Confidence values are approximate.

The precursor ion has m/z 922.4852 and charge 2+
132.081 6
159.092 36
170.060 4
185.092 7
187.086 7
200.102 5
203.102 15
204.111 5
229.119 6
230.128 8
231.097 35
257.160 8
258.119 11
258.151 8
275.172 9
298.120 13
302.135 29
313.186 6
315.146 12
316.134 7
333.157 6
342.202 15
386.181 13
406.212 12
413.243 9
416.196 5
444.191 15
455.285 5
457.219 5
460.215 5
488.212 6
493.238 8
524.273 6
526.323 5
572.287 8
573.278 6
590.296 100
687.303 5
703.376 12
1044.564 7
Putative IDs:
* TEAWQALLDIIPSMQK [confident]
Elemental formula: C83H134N20O25S
Monoisotopic mass: 1842.9550 Da
Precursor error: +0.5 ppm
Matched intensity: 83%
Protein: Porphyrin biosynthesis protein (hemY, B4F1X0)
Organism: Proteus mirabilis
Stretches of unproven order: T1-E2, Q5-A6, L8-I10, Q15-K16
Identified fragments:
275.172 y2
406.212 y3
493.238 y4
590.296 y5
703.376 y6
1044.564 y9
231.097 b2
302.135 b3
488.212 b4
687.303 b6
257.160 y2-H2O
572.287 y5-H2O
573.278 y5-NH3
203.102 a2
460.215 a4
185.092 internal PS
200.102 internal QA
229.119 internal LD
298.120 internal PSM-H2O
313.186 internal QAL
315.146 internal WQ
316.134 internal PSM
342.202 internal LLD
386.181 internal AWQ
444.191 internal PSMQ
455.285 internal LLDI
457.219 internal AWQA
159.092 immonium W

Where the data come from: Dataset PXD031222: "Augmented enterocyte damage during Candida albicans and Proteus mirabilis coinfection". The study's record names Candida albicans and Proteus mirabilis HI4320. Sample details: strain: HI4320; medium: KBM cell culture medium; treatment: none (unconditioned medium); time: 5 h. enzyme=trypsin. Mass spectrometer: Q Exactive HF.